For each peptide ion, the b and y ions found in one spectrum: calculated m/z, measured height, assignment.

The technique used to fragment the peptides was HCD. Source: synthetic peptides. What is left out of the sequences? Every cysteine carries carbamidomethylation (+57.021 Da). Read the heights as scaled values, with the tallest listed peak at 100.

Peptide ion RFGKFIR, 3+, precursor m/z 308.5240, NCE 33
175.119|100.0 [y1]
218.139|4.0 [y3^2]
288.203|81.0 [y2]
304.177|26.0 [b2]
318.684|4.0 [b5^2]
361.198|47.0 [b3]
435.271|88.0 [y3]
489.293|24.0 [b4]
563.366|2.0 [y4]
620.388|3.0 [y5]

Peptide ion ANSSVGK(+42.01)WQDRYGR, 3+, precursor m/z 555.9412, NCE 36
175.119|6.0 [y1]
186.087|16.0 [b2]
232.140|3.0 [y2]
273.119|3.0 [b3]
276.156|6.0 [y4^2]
395.204|8.0 [y3]
397.699|2.0 [y6^2]
490.738|12.0 [y7^2]
551.305|13.0 [y4]
575.791|11.0 [y8^2]
604.302|100.0 [y9^2]
653.836|49.0 [y10^2]
697.352|42.0 [y11^2]
740.868|69.0 [y12^2]
746.352|2.0 [b13^2]
794.390|2.0 [y6]
797.890|7.0 [y13^2]

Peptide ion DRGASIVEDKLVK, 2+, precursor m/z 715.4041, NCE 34
147.113|86.0 [y1]
246.181|56.0 [y2]
272.135|10.0 [b2]
350.193|4.0 [b7^2]
359.265|24.0 [y3]
414.714|5.0 [b8^2]
487.360|19.0 [y4]
536.275|11.0 [b10^2]
592.817|100.0 [b11^2]
600.310|37.0 [b6]
602.387|7.0 [y5]
642.351|39.0 [b12^2]
657.891|26.0 [y12^2]
699.378|60.0 [b7]
828.421|71.0 [b8]
943.448|89.0 [b9]
1071.543|32.0 [b10]
1184.627|14.0 [b11]
1283.695|8.0 [b12]

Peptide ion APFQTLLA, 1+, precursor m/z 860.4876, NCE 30
169.097|51.2 [b2]
203.139|9.3 [y2]
316.166|46.5 [b3]
444.224|100.0 [b4]
545.272|72.1 [b5]
658.356|81.4 [b6]
771.440|32.6 [b7]
789.451|11.6 [y7]

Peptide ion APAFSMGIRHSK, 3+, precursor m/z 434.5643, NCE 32
147.113|14.0 [y1]
169.097|56.0 [b2]
234.145|17.0 [y2]
240.134|6.0 [b3]
349.209|4.0 [y6^2]
371.204|5.0 [y3]
414.729|13.0 [y7^2]
458.245|48.0 [y8^2]
527.305|13.0 [y4]
531.779|81.0 [y9^2]
567.298|100.0 [y10^2]
578.290|1.0 [b11^2]
615.824|14.0 [y11^2]
640.389|7.0 [y5]
697.410|43.0 [y6]
828.451|24.0 [y7]
915.483|52.0 [y8]
1062.551|10.0 [y9]
1133.588|4.0 [y10]

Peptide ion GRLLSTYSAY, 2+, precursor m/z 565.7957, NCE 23
182.081|69.0 [y1]
253.118|30.0 [y2]
340.150|11.0 [y3]
396.224|2.0 [b7^2]
439.740|10.0 [b8^2]
440.298|8.0 [b4]
475.259|11.0 [b9^2]
503.214|2.0 [y4]
527.330|5.0 [b5]
604.261|2.0 [y5]
628.378|8.0 [b6]
791.441|31.0 [b7]
878.473|44.0 [b8]
949.510|100.0 [b9]

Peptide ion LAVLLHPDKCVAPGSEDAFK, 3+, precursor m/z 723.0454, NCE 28
147.113|8.1 [y1]
185.128|16.1 [b2]
284.197|21.0 [b3]
365.218|4.8 [y3]
397.281|9.7 [b4]
425.701|32.3 [y8^2]
461.219|3.2 [y9^2]
480.245|1.6 [y4]
510.365|3.2 [b5]
574.318|8.1 [b10^2]
623.852|6.5 [b11^2]
647.424|14.5 [b6]
659.371|21.0 [b12^2]
753.341|12.9 [y7]
760.856|17.7 [y14^2]
829.386|16.1 [y15^2]
850.394|100.0 [y8]
885.928|9.7 [y16^2]
921.431|29.0 [y9]
937.477|6.5 [b18^2]
942.470|16.1 [y17^2]
987.599|3.2 [b9]
992.004|17.7 [y18^2]
1020.500|4.8 [y10]
1027.522|9.7 [y19^2]
1317.735|9.7 [b12]

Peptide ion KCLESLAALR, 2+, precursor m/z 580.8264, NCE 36
175.119|23.0 [y1]
288.203|3.0 [y2]
289.133|13.0 [b2]
359.240|5.0 [y3]
402.217|4.0 [b3]
430.277|13.0 [y4]
543.361|10.0 [y5]
630.393|47.0 [y6]
759.436|57.0 [y7]
802.413|2.0 [b7]
872.520|90.0 [y8]
1032.551|100.0 [y9]